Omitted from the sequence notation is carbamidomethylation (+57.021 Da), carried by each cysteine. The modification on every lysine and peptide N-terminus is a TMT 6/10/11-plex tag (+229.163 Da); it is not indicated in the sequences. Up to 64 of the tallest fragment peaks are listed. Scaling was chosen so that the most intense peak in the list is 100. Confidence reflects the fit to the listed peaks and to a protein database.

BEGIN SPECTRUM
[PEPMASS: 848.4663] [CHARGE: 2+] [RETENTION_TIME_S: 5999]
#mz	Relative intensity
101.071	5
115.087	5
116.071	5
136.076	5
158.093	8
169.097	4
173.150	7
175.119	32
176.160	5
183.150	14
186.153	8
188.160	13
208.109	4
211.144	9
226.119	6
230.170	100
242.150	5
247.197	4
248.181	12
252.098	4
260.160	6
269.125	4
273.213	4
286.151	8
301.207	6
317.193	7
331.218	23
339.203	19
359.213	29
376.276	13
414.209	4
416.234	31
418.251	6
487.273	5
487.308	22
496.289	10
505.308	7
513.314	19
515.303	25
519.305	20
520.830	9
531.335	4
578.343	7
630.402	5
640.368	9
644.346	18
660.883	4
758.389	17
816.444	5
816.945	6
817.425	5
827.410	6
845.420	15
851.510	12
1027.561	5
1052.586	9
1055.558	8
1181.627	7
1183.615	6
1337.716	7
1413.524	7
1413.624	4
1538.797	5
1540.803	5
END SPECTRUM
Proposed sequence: EGVENSPLQPLQR (confidence 0.99)
Chemical formula: C70[13C]4H123N20[15N]O24
Calculated monoisotopic mass: 1694.9154 Da
Error: +1.5 ppm
Bonds covered: 9 of 12
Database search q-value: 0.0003
Protein's organism: Emiliania huxleyi
Residues the ladder does not order: P7-L8, P10-Q12
Marked peaks: imm(Q) 101.071, y1-NH3 158.093, y1 175.119, int(PL-CO) 183.150, int(PL) 211.144, int(QP) 226.119, intact tag 230.170, int(LQ) 242.150, y2-NH3 286.151, a1 331.218, int(PLQ) 339.203, b1 359.213, b2 416.234, a3 487.308, y4-NH3 496.289, y4 513.314, b3 515.303, b4 644.346, b5 758.389, a6 817.425, b6-H2O 827.410, b6 845.420, y7 851.510, a8 1027.561, y9 1052.586, b8 1055.558, y10 1181.627, b9 1183.615, y12 1337.716

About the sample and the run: Sample species: Emiliania huxleyi. The peptides come from proteins digested with trypsin. Instrument: Q Exactive HF (fragmentation by HCD).